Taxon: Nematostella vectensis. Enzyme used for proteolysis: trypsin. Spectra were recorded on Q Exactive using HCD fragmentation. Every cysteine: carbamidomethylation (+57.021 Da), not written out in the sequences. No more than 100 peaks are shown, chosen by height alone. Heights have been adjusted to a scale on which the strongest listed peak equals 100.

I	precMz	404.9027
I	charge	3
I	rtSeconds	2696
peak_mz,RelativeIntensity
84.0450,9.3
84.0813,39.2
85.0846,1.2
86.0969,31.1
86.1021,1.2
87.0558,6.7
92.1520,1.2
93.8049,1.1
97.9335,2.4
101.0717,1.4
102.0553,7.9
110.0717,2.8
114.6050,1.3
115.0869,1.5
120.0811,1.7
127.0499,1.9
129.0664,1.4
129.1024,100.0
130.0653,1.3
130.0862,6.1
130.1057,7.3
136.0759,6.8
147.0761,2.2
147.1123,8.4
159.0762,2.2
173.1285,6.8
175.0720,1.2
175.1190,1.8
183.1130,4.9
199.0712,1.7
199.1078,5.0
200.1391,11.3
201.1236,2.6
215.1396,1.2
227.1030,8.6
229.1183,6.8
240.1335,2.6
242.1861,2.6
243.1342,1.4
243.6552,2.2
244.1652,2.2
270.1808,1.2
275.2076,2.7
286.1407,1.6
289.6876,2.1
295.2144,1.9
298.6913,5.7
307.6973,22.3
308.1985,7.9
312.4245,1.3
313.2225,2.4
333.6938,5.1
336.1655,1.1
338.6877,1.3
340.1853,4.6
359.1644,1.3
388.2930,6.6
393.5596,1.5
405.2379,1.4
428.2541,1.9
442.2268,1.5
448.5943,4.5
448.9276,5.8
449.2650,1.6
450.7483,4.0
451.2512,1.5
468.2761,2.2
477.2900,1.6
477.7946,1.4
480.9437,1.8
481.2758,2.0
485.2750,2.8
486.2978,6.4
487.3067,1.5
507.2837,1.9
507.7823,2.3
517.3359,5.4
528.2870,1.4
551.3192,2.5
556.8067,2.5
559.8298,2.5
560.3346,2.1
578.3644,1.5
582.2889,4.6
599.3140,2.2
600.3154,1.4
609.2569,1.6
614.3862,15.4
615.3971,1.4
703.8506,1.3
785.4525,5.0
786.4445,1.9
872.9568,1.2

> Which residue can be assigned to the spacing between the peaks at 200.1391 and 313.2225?
The gap equals 113.0834 and corresponds to leucine or isoleucine (L/I), which has a residue mass of 113.0841.

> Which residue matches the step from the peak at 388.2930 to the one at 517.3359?
The step is 129.0429; glutamate (E) has residue mass 129.0426 and matches it.

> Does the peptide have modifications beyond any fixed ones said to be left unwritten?
Negative.

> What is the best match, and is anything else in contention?
* AKLDGNPELKK [0.99]

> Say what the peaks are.
84.0450 → Imm-E-18
84.0813 → Imm-K-17
85.0846 → Imm-K-17 M+1
86.0969 → Imm-L/I
87.0558 → Imm-N
102.0553 → Imm-E
129.1024 → y(1)-18
130.0862 → y(1)-17
130.1057 → y(1)-18 M+1
147.1123 → y(1)
183.1130 → b(2)-17
200.1391 → b(2)
275.2076 → y(2)
286.1407 → int(LDG)
295.2144 → b(3)-18
298.6913 → y(5)-18^2
307.6973 → y(5)^2
308.1985 → y(5)^2 M+1
313.2225 → b(3)
340.1853 → int(PEL)
388.2930 → y(3)
428.2541 → b(4)
442.2268 → y(8)-17^2
450.7483 → y(8)^2
451.2512 → y(8)^2 M+1
485.2750 → b(5)
507.2837 → y(9)^2
507.7823 → y(9)^2 M+1
517.3359 → y(4)
582.2889 → b(6)-17
599.3140 → b(6)
600.3154 → b(6) M+1
614.3862 → y(5)
785.4525 → y(7)

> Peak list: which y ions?
y1, y2, y3, y4, y5, y7, y8 and y9.

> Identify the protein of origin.
Isocitrate dehydrogenase [NADP] (NEMVEDRAFT_v1g205753, A7S2F7), residues 326 to 336.

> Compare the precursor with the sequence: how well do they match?
m/z calculated: 404.9031. Resulting error: -0.9 ppm.

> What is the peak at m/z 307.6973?
That peak, m/z 307.6973, is y(5)^2: the last 5 residues (PELKK), charge 2+.